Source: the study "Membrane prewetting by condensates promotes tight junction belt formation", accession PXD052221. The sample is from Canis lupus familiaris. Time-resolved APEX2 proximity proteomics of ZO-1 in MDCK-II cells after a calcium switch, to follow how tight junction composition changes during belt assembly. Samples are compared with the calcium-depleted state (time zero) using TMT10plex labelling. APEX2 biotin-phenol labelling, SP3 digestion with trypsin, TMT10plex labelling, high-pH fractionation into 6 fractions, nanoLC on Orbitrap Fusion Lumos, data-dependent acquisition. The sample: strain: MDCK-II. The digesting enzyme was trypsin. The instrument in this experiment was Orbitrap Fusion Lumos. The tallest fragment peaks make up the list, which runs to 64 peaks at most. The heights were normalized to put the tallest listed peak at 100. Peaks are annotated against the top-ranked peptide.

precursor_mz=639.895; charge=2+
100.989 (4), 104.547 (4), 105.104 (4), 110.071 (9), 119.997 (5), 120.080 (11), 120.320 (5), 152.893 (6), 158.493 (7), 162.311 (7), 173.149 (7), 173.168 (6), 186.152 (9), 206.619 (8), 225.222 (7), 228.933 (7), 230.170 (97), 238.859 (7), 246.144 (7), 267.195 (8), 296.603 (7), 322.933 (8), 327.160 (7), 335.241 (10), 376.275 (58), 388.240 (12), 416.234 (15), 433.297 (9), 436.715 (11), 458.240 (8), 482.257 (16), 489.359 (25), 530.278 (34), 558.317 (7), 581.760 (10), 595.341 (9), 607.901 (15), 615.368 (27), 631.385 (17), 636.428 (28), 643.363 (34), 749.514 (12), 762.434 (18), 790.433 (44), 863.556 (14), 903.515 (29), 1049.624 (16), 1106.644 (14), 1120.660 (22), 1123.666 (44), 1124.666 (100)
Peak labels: 376.275 [y1], 489.359 [y2], 636.428 [y3], 749.514 [y4], 863.556 [y5], 416.234 [b2], 530.278 [b3], 643.363 [b4], 790.433 [b5], 903.515 [b6], 388.240 [a2], 615.368 [a4], 762.434 [a5], 631.385 [prec-NH3 2+], 120.080 [immonium F], 230.170 [tag ion]
Best hit: (tmt)-GENLFLK(tmt), probability 0.95
Mods: a TMT 6/10/11-plex tag on the N-terminus and a TMT 6/10/11-plex tag on K7
Formula: C54[13C]8H101N11[15N]2O15
Monoisotopic mass: 1277.7749 Da
Matched intensity: 52%
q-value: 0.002
Protein match: Integrator complex subunit 10 (INTS10, A0A8C0P7A1)
Position in protein: 600-606
Taxon: Canis lupus
Observed mass: 1277.775 Da
Order not shown by the fragments: G1-E2